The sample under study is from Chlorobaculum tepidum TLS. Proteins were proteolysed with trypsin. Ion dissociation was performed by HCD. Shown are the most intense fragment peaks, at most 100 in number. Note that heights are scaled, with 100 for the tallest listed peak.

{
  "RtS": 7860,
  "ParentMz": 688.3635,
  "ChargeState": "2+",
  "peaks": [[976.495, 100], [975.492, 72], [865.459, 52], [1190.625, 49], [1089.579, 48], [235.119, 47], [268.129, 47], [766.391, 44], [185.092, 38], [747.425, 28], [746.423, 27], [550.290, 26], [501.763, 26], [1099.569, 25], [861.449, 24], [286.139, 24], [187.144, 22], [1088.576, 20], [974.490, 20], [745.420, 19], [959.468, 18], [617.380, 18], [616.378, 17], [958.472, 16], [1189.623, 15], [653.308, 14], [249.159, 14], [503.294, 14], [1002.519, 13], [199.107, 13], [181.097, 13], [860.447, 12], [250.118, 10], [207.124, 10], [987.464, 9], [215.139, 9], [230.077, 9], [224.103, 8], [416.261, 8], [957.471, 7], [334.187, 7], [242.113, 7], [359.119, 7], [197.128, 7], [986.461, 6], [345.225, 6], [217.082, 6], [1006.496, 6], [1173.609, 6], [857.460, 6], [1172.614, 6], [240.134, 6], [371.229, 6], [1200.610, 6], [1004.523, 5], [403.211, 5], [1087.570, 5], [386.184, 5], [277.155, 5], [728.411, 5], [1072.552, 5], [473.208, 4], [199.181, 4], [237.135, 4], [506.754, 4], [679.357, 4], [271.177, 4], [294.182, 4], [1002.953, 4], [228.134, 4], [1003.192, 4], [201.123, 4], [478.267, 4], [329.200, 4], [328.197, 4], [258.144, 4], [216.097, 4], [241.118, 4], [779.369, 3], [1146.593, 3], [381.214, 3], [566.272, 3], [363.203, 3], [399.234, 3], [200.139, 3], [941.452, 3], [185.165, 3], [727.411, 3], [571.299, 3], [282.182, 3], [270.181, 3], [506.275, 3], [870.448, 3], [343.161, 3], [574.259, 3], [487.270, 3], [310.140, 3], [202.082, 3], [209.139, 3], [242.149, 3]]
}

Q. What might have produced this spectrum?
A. YLPHVLSYPMR, 0.99

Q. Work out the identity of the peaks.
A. y3 +PMR at 403.211 | y4 +Y at 566.272 | y5 +S at 653.308 | y6 +L at 766.391 | y7 +V at 865.459 | y8 +H at 1002.519 | y8(2+) at 501.763 | y9 +P at 1099.569 | y9(2+) at 550.290 | b2 +YL at 277.155 | y3-NH3 at 386.184 | a2 at 249.159 | parent-H2O(2+) at 679.357

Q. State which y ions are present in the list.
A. y3, y4, y5, y6, y7, y8 and y9.

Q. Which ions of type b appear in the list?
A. b2.

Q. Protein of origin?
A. Heterodisulfide reductase, subunit A (hdrA-1, Q8KE26), residues 134 to 144.

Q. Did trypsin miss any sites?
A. No site was missed.